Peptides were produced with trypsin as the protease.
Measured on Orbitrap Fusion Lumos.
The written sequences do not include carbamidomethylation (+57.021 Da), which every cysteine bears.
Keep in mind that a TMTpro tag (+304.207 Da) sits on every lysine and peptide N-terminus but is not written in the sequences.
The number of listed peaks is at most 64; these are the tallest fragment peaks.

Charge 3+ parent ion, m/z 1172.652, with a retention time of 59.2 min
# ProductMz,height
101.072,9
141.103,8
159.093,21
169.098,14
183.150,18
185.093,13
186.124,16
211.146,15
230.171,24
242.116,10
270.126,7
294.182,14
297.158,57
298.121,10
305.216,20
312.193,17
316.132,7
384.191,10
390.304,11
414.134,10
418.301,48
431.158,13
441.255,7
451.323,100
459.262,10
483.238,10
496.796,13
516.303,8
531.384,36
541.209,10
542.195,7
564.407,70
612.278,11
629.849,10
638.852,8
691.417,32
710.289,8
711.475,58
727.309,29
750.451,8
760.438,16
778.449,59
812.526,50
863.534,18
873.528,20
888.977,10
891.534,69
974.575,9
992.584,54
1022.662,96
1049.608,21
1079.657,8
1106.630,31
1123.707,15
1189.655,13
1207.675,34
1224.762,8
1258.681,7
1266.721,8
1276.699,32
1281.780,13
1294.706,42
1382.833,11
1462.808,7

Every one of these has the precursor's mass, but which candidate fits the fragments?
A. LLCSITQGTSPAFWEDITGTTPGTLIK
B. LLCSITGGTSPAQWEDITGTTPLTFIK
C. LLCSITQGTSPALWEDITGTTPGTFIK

Chosen: B (LLCSITGGTSPAQWEDITGTTPLTFIK).

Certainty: fairly high, 90%
Ions assigned: 451.323 -> y1, 1022.662 -> y6, 564.407 -> y2, 891.534 -> b5, 778.449 -> b4, 711.475 -> y3, 297.158 -> int. PAQ, 992.584 -> b6, 812.526 -> y4, 418.301 -> b1, 1294.706 -> b10, 531.384 -> b2, 1207.675 -> b9, 691.417 -> b3, 1276.699 -> b10-18, 1106.630 -> b8, 727.309 -> int. PAQWED, 1049.608 -> b7, 159.093 -> immonium W, 305.216 -> whole tag, 873.528 -> b5-18, 863.534 -> a5, 183.150 -> int. PL-28, 312.193 -> int. TPL, 760.438 -> b4-18, 1123.707 -> y7, 211.146 -> int. PL, 169.098 -> int. PA, 294.182 -> int. TPL-18, 1189.655 -> b9-18, 185.093 -> int. SP, 431.158 -> int. WED, 1281.780 -> y9, 1382.833 -> y10, 390.304 -> a1, 612.278 -> int. PAQWE, 483.238 -> int. PAQW, 459.262 -> int. PLTF, 384.191 -> int. SPAQ, 298.121 -> int. WE-18, 974.575 -> b6-18, 101.072 -> immonium Q, 750.451 -> a4, 1224.762 -> y8, 141.103 -> int. PA-28, 316.132 -> int. WE, 1462.808 -> b12